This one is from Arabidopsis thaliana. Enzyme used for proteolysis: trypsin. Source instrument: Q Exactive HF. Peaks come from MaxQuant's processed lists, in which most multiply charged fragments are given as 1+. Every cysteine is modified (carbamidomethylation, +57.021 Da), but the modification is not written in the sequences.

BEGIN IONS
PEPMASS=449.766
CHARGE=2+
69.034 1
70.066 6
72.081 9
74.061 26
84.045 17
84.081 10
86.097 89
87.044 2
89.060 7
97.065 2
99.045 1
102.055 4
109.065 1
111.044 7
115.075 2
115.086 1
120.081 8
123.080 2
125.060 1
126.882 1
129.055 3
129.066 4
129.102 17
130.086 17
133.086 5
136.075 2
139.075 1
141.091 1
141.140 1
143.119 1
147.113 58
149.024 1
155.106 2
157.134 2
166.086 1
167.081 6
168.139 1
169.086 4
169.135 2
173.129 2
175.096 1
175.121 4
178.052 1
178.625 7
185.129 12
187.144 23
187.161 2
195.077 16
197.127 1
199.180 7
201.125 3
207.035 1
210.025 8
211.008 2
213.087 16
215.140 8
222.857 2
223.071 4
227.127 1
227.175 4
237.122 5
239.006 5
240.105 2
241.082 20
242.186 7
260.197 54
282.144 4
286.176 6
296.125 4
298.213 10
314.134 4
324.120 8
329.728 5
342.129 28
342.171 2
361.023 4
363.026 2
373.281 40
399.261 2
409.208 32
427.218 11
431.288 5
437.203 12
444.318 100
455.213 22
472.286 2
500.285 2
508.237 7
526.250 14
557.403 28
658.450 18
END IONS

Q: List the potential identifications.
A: [Gln->pyro-Glu]-QETLALLK, 0.99

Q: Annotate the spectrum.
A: 444.318 -> y_4 | 86.097 -> L/I immonium | 147.113 -> y_1 | 260.197 -> y_2 | 373.281 -> y_3 | 557.403 -> y_5 | 342.129 -> b_3 | 74.061 -> T immonium | 187.144 -> internal-TL-CO | 455.213 -> b_4 | 241.082 -> b_2 | 658.450 -> y_6 | 129.102 -> y_1-H2O | 84.045 -> a_1 | 130.086 -> y_1-NH3 | 213.087 -> a_2 | 526.250 -> b_5 | 437.203 -> b_4-H2O | 185.129 -> internal-LA | 427.218 -> a_4 | 298.213 -> internal-LAL | 84.081 -> K-NH3 immonium | 324.120 -> b_3-H2O | 215.140 -> internal-TL | 242.186 -> y_2-H2O | 508.237 -> b_5-H2O | 199.180 -> internal-LL-CO | 286.176 -> internal-TLA | 329.728 -> y_6 2+ | 227.175 -> internal-LL | 314.134 -> a_3 | 223.071 -> b_2-H2O | 102.055 -> E immonium | 157.134 -> internal-LA-CO | 399.261 -> internal-TLAL | 197.127 -> internal-TL-H2O

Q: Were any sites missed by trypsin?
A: Zero missed sites.

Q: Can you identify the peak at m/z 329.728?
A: The m/z 329.728 peak is y_6 2+, meaning the last 6 residues (TLALLK), charge 2+.